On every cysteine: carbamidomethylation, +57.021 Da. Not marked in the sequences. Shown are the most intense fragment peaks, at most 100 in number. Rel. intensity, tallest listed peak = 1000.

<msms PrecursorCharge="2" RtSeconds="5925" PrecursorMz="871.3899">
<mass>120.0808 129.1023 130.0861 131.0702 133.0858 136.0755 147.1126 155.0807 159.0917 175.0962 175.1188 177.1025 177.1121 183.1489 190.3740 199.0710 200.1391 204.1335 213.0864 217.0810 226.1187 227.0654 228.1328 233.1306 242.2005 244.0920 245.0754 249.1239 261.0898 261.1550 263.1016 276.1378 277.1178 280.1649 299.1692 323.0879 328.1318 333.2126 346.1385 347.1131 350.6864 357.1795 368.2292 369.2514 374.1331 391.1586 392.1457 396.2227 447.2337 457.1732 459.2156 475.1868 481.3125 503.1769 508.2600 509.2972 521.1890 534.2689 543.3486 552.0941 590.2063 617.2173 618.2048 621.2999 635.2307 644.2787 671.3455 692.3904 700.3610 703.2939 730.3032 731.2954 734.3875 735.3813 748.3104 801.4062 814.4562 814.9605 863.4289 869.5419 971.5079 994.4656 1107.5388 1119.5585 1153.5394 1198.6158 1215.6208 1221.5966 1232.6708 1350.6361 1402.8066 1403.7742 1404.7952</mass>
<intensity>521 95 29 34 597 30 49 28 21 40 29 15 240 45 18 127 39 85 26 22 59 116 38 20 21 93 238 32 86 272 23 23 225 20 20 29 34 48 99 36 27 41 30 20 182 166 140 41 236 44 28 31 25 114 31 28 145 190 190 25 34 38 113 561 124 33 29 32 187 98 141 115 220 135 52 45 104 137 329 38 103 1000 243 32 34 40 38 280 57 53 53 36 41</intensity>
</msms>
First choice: EDFENIMEISSWGGK
Certainty: 0.99
Mods: none | Chemical formula: C76H112N18O27S | Share of listed intensity explained: 65% | Protein: Replication factor C subunit 1 (RFC1, P35251) | Stretches of unproven order: E1-D2
Assigned peaks:
  120.08 immonium F
  129.10 y(1)-H2O
  130.09 y(1)-NH3
  147.11 y(1)
  159.09 immonium W
  200.14 internal NI-CO
  204.13 y(2)
  217.08 a(2)
  227.07 b(2)-H2O
  228.13 internal NI
  244.09 internal EN
  245.08 b(2)
  249.12 internal FE-CO
  261.09 internal ME
  261.16 y(3)
  263.10 internal DF
  277.12 internal FE
  357.18 internal ENI
  374.13 b(3)-H2O
  391.16 internal FEN
  392.15 b(3)
  447.23 y(4)
  503.18 b(4)-H2O
  521.19 b(4)
  534.27 y(5)
  617.22 b(5)-H2O
  618.20 b(5)-NH3
  621.30 y(6)
  635.23 b(5)
  730.30 b(6)-H2O
  731.30 b(6)-NH3
  734.39 y(7)
  748.31 b(6)
  863.43 y(8)
  994.47 y(9)
  1107.54 y(10)
  1221.60 y(11)
  1350.64 y(12)

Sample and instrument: The sample derives from Homo sapiens. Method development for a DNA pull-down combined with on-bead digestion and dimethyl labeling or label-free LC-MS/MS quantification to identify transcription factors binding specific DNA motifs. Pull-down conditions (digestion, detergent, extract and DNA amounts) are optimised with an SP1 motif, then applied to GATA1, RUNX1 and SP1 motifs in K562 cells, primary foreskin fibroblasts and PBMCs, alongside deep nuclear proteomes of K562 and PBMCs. Experimental condition: method: label-free. Digest: trypsin. The spectra were recorded with HCD fragmentation.